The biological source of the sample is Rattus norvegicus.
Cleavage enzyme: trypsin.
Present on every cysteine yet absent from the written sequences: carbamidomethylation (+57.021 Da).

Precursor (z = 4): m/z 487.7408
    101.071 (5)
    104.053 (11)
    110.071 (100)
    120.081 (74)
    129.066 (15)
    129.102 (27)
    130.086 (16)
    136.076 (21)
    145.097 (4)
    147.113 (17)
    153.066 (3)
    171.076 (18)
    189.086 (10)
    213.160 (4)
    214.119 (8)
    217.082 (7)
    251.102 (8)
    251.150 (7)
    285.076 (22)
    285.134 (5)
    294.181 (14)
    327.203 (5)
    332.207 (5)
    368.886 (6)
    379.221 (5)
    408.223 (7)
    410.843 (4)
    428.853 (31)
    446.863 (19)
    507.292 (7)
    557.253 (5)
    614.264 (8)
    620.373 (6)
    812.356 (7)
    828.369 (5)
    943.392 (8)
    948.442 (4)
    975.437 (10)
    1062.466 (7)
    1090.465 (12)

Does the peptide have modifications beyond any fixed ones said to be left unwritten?
No.

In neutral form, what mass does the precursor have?
Taking the proton mass 1.00728 off the m/z and then multiplying by 4 gives 1946.934 Da.

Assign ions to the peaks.
y1 +K (147.11) | y2 +F (294.18) | y3 +N (408.22) | y4 +V (507.29) | y5 +L (620.37) | y6²⁺ +H (379.22) | b2 +TD (217.08) | y1-H2O (129.10) | y1-NH3 (130.09) | a2 (189.09) | int(LV) (213.16) | int(VN) (214.12) | int(HL) (251.15) | int(FH) (285.13) | int(LVN) (327.20) | immonium M (104.05) | immonium H (110.07) | immonium F (120.08) | immonium Y (136.08)

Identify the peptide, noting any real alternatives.
1) TDYDRYVMFHLVNFK | very strong, 99%

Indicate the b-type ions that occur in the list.
b2.

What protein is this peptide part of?
Alpha-2u globulin (Mup4l4, F7EMS3), residues 114 to 128 (other genes whose proteins hold it: 6).

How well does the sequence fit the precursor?
m/z calculated: 487.7410. Resulting error: -0.4 ppm.